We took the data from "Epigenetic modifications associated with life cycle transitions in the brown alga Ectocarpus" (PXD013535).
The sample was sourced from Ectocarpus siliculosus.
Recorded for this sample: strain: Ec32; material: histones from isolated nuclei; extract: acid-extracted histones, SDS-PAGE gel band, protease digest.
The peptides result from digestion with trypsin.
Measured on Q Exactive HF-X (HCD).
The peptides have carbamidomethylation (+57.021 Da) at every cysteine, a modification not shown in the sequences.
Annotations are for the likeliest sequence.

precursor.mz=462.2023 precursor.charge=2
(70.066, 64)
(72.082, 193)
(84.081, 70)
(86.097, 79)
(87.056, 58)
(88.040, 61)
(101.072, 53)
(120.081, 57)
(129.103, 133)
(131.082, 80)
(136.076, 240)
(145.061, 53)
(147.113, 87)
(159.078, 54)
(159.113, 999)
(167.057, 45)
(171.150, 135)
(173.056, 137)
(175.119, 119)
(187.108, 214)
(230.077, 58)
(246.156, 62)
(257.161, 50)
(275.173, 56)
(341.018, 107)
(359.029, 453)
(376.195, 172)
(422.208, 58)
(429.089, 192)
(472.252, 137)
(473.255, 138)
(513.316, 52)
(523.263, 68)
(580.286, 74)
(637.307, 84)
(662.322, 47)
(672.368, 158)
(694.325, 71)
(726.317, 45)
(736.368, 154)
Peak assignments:
- 175.12: y1 +R
- 376.20: y4 +GGS
- 523.26: y5 +F
- 580.29: y6 +G
- 637.31: y7 +G
- 694.33: y8 +G
- 173.06: b2 +DG
- 230.08: b3 +G
- 88.04: a1
- 145.06: a2
- 120.08: imm F
Proposed sequence: DGGGGGFGGSR, probability 0.99
Elemental formula: C36H54N14O15 | Monoisotopic mass: 922.3893 Da | Mass error: +0.8 ppm | Matched intensity: 18% | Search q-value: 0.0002 | Organism: Ectocarpus siliculosus | Observed mass: 922.390 Da